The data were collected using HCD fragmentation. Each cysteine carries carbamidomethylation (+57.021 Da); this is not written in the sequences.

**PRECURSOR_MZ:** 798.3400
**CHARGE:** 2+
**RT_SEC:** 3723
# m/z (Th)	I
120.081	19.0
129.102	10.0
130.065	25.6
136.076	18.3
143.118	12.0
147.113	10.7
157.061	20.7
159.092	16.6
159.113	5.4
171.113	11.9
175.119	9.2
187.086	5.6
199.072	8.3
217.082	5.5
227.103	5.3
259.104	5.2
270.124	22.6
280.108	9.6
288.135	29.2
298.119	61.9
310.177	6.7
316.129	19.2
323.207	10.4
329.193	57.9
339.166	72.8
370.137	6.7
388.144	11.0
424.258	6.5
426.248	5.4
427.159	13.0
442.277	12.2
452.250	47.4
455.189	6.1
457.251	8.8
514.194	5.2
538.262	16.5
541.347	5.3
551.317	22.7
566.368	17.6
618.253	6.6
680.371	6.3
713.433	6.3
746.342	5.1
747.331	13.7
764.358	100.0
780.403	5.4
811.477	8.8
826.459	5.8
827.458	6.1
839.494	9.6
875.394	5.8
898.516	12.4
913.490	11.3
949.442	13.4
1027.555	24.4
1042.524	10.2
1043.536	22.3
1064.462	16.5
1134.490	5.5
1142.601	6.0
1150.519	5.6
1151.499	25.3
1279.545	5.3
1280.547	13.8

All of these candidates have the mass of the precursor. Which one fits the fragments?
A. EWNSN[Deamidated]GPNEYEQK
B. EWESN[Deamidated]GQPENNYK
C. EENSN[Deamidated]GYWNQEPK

B

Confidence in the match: very likely
Ion assignments:
764.358	y6
298.119	b2-H2O
288.135	a2
1151.499	y10
316.129	b2
136.076	imm. Y
159.092	imm. W
1064.462	y9
538.262	y4
1280.547	y11
747.331	y6-NH3
949.442	y8
427.159	b3-H2O
388.144	internal-SN[Deamidated]GQ
147.113	y1
129.102	y1-H2O
310.177	y2
618.253	internal-PENNY
455.189	internal-PENN
875.394	y7-NH3
514.194	b4-H2O
746.342	y6-H2O